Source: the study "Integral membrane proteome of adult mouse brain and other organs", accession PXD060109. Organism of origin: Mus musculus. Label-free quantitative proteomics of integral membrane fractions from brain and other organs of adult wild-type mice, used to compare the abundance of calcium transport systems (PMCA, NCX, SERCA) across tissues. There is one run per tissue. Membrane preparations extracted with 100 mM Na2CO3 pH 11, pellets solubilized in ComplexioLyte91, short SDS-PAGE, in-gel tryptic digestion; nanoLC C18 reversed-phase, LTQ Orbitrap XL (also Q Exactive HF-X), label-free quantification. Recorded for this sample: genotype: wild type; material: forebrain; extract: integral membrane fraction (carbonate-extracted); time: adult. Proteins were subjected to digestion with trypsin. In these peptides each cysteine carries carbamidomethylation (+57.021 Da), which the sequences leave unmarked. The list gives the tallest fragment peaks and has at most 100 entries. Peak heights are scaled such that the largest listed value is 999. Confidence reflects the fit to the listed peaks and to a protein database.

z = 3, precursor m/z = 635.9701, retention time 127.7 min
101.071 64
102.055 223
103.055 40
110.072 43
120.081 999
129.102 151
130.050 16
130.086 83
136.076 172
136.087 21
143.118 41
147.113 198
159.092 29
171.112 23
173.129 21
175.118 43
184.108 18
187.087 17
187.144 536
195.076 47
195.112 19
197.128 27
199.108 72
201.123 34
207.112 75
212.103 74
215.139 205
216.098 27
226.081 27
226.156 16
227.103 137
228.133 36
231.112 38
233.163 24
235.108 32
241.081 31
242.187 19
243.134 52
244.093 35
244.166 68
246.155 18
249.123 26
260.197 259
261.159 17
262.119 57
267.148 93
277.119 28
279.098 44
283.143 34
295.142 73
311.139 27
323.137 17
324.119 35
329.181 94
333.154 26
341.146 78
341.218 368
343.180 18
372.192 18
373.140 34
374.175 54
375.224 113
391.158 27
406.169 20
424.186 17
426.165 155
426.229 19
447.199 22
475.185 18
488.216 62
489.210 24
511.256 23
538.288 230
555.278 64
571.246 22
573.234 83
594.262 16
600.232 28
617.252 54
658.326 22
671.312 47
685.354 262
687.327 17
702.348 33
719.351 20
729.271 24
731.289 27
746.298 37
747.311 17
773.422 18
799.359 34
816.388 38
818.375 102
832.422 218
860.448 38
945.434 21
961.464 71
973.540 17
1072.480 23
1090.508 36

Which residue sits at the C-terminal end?
It is lysine (K).

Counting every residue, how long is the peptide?
Residue count: 15.

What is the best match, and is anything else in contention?
TLNPEFNEEFFYDIK (confidence 0.99)

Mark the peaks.
102.055 imm(E), 120.081 imm(F), 129.102 y1-18, 130.086 y1-17, 136.076 imm(Y), 147.113 y1, 184.108 internal NP-28, 187.144 a2, 197.128 b2-18, 199.108 internal PE-28, 212.103 internal NP, 215.139 b2, 216.098 internal NE-28, 226.081 internal NE-18, 227.103 internal PE, 228.133 internal LN, 242.187 y2-18, 244.093 internal NE, 249.123 internal EF-28, 260.197 y2, 262.119 internal FN, 267.148 internal FF-28, 277.119 internal EF, 279.098 internal YD, 283.143 internal FY-28, 295.142 internal FF, 311.139 internal FY, 323.137 internal NPE-18, 329.181 b3, 341.146 internal NPE, 343.180 y5(2+), 375.224 y3, 391.158 internal EFN, 424.186 internal EFF, 426.165 internal FYD, 488.216 internal NPEF, 538.288 y4, 555.278 b5, 573.234 internal FFYD, 594.262 y9-17(2+), 617.252 internal PEFNE, 685.354 y5, 702.348 b6, 746.298 internal PEFNEE, 799.359 b7-17, 816.388 b7, 832.422 y6, 945.434 b8, 961.464 y7, 1090.508 y8

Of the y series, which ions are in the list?
y1, y2, y3, y4, y5, y6, y7 and y8.